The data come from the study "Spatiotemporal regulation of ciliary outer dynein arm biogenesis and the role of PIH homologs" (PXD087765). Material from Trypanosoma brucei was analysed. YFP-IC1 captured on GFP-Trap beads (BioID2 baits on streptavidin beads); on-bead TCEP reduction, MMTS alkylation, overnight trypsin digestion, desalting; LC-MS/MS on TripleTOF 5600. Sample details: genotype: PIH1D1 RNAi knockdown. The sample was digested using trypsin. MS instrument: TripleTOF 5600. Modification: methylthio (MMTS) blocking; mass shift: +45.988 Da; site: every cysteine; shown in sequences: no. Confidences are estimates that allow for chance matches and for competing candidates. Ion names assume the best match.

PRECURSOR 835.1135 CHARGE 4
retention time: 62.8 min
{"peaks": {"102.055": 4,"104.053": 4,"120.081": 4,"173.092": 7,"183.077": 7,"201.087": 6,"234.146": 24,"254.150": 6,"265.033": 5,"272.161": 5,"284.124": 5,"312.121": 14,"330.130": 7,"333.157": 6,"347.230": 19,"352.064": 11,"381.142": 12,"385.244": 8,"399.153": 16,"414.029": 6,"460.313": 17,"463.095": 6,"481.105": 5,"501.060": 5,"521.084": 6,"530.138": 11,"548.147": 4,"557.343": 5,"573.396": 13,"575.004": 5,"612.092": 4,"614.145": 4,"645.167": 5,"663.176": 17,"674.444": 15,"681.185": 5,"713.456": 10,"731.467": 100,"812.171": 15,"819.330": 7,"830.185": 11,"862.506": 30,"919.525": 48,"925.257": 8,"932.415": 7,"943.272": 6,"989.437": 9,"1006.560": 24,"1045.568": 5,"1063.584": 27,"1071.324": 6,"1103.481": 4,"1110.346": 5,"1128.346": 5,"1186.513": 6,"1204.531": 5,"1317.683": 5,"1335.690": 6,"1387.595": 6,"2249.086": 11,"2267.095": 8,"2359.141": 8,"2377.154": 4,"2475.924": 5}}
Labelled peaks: {"234.146": "y2 +SK", "347.230": "y3 +I", "460.313": "y4 +L", "573.396": "y5 +L", "674.444": "y6 +T", "731.467": "y7 +G", "862.506": "y8 +M", "919.525": "y9 +G", "1006.560": "y10 +S", "1063.584": "y11 +G", "1335.690": "y15", "2267.095": "y23", "201.087": "b2 +EA", "330.130": "b3 +E", "681.185": "b6 +SCD", "830.185": "b7 +C", "943.272": "b8 +L", "1071.324": "b9 +Q", "1128.346": "b10 +G", "2475.924": "b24", "713.456": "y7-H2O", "1045.568": "y11-H2O", "1317.683": "y15-H2O", "2249.086": "y23-H2O", "2377.154": "y24-H2O", "183.077": "b2-H2O", "312.121": "b3-H2O", "399.153": "b4-H2O", "548.147": "b5-H2O", "663.176": "b6-H2O", "812.171": "b7-H2O", "925.257": "b8-H2O", "1110.346": "b10-H2O", "102.055": "a1", "173.092": "a2", "254.150": "int. GTL-H2O", "265.033": "int. CD", "272.161": "int. GTL", "333.157": "int. QGF", "352.064": "int. SCD", "385.244": "int. GTLL", "414.029": "int. CDC", "481.105": "int. ESCD", "501.060": "int. SCDC", "104.053": "Imm-M", "120.081": "Imm-F"}
Peptide candidates:
1) EAESCDCLQGFQICHSLGGGTGSGMGTLLISK (firm)
Mods: only the fixed ones
Molecular formula: C135H221N37O47S7
Calculated mass: 3336.4086 Da
Error: +4.9 ppm
Bond coverage: 18 of 31
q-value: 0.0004
Residues the ladder does not order: E1-A2, S4-D6, F11-L17, G18-T21, S31-K32